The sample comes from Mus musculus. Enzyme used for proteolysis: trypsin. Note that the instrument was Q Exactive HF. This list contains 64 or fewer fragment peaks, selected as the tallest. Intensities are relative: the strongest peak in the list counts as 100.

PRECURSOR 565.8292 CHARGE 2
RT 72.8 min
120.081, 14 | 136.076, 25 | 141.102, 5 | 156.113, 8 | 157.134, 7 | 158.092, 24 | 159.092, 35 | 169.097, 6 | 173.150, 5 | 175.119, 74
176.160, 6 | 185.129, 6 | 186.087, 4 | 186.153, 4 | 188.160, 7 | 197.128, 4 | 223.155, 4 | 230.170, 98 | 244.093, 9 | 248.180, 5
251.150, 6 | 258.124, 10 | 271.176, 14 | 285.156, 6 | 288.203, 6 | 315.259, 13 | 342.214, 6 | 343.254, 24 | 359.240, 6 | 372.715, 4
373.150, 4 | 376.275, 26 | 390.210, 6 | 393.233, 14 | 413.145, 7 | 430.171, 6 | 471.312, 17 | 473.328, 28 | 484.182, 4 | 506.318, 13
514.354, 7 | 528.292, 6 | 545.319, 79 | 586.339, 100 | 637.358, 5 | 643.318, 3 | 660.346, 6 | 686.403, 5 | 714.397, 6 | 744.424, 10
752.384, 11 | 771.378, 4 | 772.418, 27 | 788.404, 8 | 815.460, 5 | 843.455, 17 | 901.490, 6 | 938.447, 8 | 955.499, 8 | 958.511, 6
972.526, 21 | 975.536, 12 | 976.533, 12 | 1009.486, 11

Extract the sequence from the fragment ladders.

The precursor, m/z 565.8292 with charge state 2+, has neutral mass 1129.644 Da.

y ladder as read from the C-terminus, with water plus a proton (19.018) as the base:
y1 175.119: +156.101 = R
y2 288.203: +113.084 = L/I
y3 359.240: +71.037 = A
y4 545.319: +186.079 = W
y5 660.346: +115.027 = D
y6 788.404: +128.058 = Q
From the last y ion to the whole peptide (MH+): 342.25 = L/I with the terminal +229.16

b ions in order from the N-terminus, measured from a proton (1.007):
b1 343.254: +342.247 = L/I with the terminal +229.16
b2 471.312: +128.058 = Q
b3 586.339: +115.027 = D
b4 772.418: +186.079 = W
b5 843.455: +71.037 = A
Step from the final b ion to the whole peptide (MH+ - H2O): 269.19 = maybe L/I + R; order not shown

The peptide matched here is (tmt)-LQDWALR; its mass is calculated as 1129.645 Da. Note that the steps do not separate L from I.

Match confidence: 0.99
Assigned peaks: {"586.339": "b3", "230.170": "whole tag", "545.319": "y4", "175.119": "y1", "159.092": "immonium W", "772.418": "b4", "158.092": "y1-NH3", "343.254": "b1", "471.312": "b2", "843.455": "b5", "271.176": "y2-NH3", "315.259": "a1", "744.424": "a4", "258.124": "internal WA", "244.093": "internal QD", "788.404": "y6", "157.134": "internal AL-CO", "342.214": "y3-NH3", "430.171": "internal QDW", "288.203": "y2", "528.292": "y4-NH3", "660.346": "y5", "359.240": "y3", "185.129": "internal AL", "815.460": "a5", "373.150": "internal DWA", "771.378": "y6-NH3", "643.318": "y5-NH3"}